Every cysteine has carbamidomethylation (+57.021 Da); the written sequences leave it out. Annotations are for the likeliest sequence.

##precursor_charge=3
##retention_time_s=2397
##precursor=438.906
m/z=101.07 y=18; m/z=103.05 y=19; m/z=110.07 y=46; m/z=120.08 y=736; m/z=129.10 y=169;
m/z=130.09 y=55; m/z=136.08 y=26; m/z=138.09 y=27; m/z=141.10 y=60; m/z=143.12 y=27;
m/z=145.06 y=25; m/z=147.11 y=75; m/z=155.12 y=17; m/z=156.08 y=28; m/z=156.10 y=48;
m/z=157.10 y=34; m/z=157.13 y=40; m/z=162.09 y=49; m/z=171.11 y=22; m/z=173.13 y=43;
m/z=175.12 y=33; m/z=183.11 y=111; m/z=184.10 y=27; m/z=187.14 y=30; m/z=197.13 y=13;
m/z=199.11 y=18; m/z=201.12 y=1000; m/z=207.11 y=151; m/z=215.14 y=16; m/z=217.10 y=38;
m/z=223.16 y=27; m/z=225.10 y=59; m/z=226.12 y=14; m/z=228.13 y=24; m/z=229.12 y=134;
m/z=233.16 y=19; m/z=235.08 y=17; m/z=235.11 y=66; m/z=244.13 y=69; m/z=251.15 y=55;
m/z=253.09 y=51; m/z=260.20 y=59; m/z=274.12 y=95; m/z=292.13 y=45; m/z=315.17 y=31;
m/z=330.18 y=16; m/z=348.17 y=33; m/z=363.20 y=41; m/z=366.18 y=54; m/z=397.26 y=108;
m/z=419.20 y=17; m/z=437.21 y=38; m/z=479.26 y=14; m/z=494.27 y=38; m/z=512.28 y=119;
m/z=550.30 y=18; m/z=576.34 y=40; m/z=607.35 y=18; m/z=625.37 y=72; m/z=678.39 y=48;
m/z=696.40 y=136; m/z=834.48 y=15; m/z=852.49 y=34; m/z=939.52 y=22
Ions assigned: y1 +K at 147.11; y2 +I at 260.20; y3 +H at 397.26; y4 +N[Deamidated] at 512.28; y5 +L at 625.37; y6 +A at 696.40; y8 +GV at 852.49; y9 +S at 939.52; b2 +DL at 229.12; y1-H2O at 129.10; y1-NH3 at 130.09; y4-H2O at 494.27; a2 at 201.12; int. VA-CO at 143.12; int. SG at 145.06; int. GV at 157.10; int. VA at 171.11; int. FS-CO at 207.11; int. FS-H2O at 217.10; int. HI-CO at 223.16; int. N[Deamidated]H-CO at 225.10; int. SGV-H2O at 226.12; int. GVA at 228.13; int. FS at 235.11; int. SGV at 244.13; int. HI at 251.15; int. N[Deamidated]H at 253.09; int. FSG-H2O at 274.12; int. FSG at 292.13; int. SGVA at 315.17; int. LN[Deamidated]H at 366.18; int. ALN[Deamidated]H at 437.21; int. LN[Deamidated]HI at 479.26; imm(H) at 110.07; imm(F) at 120.08
Possible peptides:
1) DLFSGVALN[Deamidated]HIK 99%
Elemental formula: C60H95N15O18
Calculated monoisotopic mass: 1313.6980 Da
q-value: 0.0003
From protein: Transcription antitermination protein NusB (nusB, B6EIA0)
Location: 68-79
Organism: Aliivibrio salmonicida
Measured neutral mass: 1313.696 Da
Stretches of unproven order: D1-L2, G5-V6

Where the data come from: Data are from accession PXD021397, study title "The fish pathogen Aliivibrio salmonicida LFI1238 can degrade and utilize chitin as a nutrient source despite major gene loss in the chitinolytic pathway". The sample was obtained from Aliivibrio salmonicida LFI1238. Sample details: strain: LFI1238; medium: minimal medium with 1% beta-chitin as sole carbon source; time: mid-exponential phase. The proteins were cleaved with trypsin. Spectra from Q Exactive, fragmentation method HCD.